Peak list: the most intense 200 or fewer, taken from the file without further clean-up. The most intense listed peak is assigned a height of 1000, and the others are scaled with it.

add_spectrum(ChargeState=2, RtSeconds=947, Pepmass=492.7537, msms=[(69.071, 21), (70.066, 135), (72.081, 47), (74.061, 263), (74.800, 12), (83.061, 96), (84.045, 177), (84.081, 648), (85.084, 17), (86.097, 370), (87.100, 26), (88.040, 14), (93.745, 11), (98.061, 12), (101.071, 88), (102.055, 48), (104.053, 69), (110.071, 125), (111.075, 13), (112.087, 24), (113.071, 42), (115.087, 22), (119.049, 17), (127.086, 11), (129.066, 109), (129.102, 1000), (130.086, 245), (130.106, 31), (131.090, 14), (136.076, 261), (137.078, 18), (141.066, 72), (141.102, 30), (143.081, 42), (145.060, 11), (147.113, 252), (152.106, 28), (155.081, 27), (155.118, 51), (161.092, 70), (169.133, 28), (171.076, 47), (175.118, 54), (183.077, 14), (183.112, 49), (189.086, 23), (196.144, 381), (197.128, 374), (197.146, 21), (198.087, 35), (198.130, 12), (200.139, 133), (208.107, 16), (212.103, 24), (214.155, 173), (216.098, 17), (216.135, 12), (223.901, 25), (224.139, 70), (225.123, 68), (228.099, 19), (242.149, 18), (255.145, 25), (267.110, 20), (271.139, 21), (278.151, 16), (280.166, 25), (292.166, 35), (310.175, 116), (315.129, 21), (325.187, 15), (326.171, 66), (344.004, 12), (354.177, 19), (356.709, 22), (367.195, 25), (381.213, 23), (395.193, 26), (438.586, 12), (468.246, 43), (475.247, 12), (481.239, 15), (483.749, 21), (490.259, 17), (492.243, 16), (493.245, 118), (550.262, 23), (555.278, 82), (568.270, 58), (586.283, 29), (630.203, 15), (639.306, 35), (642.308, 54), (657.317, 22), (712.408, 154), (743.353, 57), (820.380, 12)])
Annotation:
  74.061 T immonium
  84.045 Q-NH3 immonium
  84.081 K-NH3 immonium
  85.084 K-NH3 immonium iso1
  86.097 L/I immonium
  87.100 L/I immonium iso1
  101.071 a1
  129.102 y1-H2O
  130.086 y1-NH3
  130.106 y1-H2O iso1
  131.090 y1-NH3 iso1
  136.076 Y immonium
  137.078 Y immonium iso1
  147.113 y1
  214.155 a2
  224.139 b2-H2O
  225.123 b2-NH3
  242.149 b2
  292.166 y2-H2O
  310.175 y2
  325.187 b3-H2O
  326.171 b3-NH3
  381.213 y3
  468.246 y4
  483.749 prec-H2O^2
  555.278 y5
  586.283 b6-H2O
  642.308 y6
  657.317 b7-H2O
  743.353 y7
  820.380 b8-H2O
Candidate peptides:
#1 QLTSSSAYK | almost certain
Formula: C42H69N11O16; Error: +0.5 ppm; Intensity explained: 58%; Backbone bonds with an ion: 7 of 8; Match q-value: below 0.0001; Source protein: Lipoprotein (BG04_5550, A0A0B6AQJ7); Protein positions: 76-84; Observed mass: 983.493 Da

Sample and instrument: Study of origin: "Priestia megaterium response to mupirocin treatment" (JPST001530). Sampled organism(s): Priestia megaterium NBRC 15308 = ATCC 14581. The sample: strain: NBRC 15308 (ATCC 14581). Digestion protease: trypsin. What were the spectra measured on? Q Exactive.